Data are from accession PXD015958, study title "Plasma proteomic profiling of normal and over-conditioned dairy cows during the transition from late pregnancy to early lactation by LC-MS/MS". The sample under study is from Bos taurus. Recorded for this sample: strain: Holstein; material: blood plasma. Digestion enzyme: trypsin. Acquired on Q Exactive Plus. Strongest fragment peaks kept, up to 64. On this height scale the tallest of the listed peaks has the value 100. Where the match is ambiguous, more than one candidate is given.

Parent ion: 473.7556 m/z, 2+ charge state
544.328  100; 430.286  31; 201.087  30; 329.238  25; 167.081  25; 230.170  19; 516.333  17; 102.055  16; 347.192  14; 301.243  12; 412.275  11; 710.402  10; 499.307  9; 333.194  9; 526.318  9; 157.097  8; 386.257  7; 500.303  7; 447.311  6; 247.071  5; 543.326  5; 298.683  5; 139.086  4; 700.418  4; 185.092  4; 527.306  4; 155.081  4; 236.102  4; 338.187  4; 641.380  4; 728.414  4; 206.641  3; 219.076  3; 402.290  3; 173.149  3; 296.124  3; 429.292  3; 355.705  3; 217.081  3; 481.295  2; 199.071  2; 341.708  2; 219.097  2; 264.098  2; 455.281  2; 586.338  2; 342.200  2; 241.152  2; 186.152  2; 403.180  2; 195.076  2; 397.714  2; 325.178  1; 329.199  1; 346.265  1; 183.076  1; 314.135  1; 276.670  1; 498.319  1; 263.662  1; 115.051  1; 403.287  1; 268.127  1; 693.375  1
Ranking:
1. [+229.1629]-VTNPSEA 95%
Modifications: a TMT 6/10/11-plex tag on the N-terminus
Molecular formula: C37[13C]4H68N9[15N]O15
Theoretical neutral mass: 945.4970 Da
Precursor mass error: -0.4 ppm
Explained intensity: 73%
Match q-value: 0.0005
Neutral mass: 945.497 Da
Stretches of unproven order: E6-A7
Assigned peaks: immonium E (102.06), internal-PS-CO (157.10), internal-PS-H2O (167.08), internal-PS (185.09), internal-SE-H2O (199.07), y2-H2O (201.09), internal-SE (217.08), y2 (219.10), whole tag (230.17), internal-PSE-H2O (296.12), a1 (301.24), internal-PSE (314.14), b1 (329.24), a2 (402.29), y4 (403.18), b2-H2O (412.28), b2 (430.29), a3 (516.33), b3-H2O (526.32), b3-NH3 (527.31), b3 (544.33), b4 (641.38), a5 (700.42), b5-H2O (710.40), b5 (728.41)